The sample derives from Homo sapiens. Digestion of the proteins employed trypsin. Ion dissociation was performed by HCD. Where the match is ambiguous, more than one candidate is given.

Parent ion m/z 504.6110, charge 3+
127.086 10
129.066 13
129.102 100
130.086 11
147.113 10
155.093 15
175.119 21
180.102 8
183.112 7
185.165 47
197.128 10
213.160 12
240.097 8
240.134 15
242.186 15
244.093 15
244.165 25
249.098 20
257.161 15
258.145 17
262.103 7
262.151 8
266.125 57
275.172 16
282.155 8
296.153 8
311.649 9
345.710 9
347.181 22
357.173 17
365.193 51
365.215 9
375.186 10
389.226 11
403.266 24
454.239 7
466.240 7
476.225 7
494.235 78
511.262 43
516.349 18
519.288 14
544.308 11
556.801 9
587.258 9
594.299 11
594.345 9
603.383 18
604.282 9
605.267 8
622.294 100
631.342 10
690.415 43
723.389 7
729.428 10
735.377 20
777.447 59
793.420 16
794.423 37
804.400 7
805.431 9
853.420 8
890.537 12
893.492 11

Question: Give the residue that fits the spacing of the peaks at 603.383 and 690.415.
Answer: gap=87.032; residue=serine (S); residue mass=87.032

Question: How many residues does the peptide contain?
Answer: 13 residues in total.

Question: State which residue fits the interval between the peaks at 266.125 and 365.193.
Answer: For a gap of 99.068, the match is valine (V), with residue mass 99.068.

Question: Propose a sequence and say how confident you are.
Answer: HQVEQLSSSLKQK [confident, 99%]

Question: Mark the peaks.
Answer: 147.113: y1; 275.172: y2; 403.266: y3; 516.349: y4; 603.383: y5; 690.415: y6; 345.710: y6²⁺; 777.447: y7; 389.226: y7²⁺; 890.537: y8; 266.125: b2; 365.193: b3; 494.235: b4; 622.294: b5; 311.649: b5²⁺; 735.377: b6; 129.102: y1-H2O; 130.086: y1-NH3; 257.161: y2-H2O; 258.145: y2-NH3; 249.098: b2-NH3; 347.181: b3-H2O; 476.225: b4-H2O; 604.282: b5-H2O; 605.267: b5-NH3; 804.400: b7-H2O; 466.240: a4; 594.299: a5; 242.186: int(LK); 244.093: int(SSS-H2O); 262.103: int(SSS); 375.186: int(LSSS)

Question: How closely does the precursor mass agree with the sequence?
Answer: The computed m/z is 504.6107; the error is therefore +0.5 ppm.

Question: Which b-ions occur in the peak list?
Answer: b2, b3, b4, b5 and b6.

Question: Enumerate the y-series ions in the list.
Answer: y1, y2, y3, y4, y5, y6, y7 and y8.

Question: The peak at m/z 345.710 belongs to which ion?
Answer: Assignment for m/z 345.710: y6²⁺, i.e. the last 6 residues (SSLKQK), charge 2+.